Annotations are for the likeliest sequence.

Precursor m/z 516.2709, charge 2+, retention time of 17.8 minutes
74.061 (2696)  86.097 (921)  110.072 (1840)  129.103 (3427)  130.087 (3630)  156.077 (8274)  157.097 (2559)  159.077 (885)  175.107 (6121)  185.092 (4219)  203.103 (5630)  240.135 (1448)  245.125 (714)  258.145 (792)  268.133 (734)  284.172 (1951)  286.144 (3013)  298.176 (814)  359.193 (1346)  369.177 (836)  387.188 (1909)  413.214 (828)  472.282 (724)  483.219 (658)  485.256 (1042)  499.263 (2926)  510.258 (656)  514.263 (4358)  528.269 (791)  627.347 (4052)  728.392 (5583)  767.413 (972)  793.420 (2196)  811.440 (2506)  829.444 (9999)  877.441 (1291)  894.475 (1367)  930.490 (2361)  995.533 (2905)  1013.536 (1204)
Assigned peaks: 74.061 a1, 86.097 immonium L/I, 110.072 immonium H, 156.077 y1, 175.107 a2, 185.092 b2-H2O, 203.103 b2, 240.135 EK-H2O internal, 258.145 EK internal, 284.172 y2, 359.193 TEK internal, 387.188 b4-H2O, 413.214 y3, 514.263 y4, 627.347 y5, 728.392 y6, 811.440 y7-H2O, 829.444 y7, 930.490 y8
Proposed peptide: TTTTITEKH
Match probability: 99%
PTMs: none
Molecular formula: C43H74N12O17
Calculated monoisotopic mass: 1030.5295 Da
Protein's organism: Homo sapiens
Observed mass: 1030.527 Da
Order taken from the database: none

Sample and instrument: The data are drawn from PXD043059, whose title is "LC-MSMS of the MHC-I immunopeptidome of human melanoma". Source species: Homo sapiens. Experimental condition: extract: MHC class I immunoprecipitated peptides. The samples were not digested with a protease. Measured on orbitrap.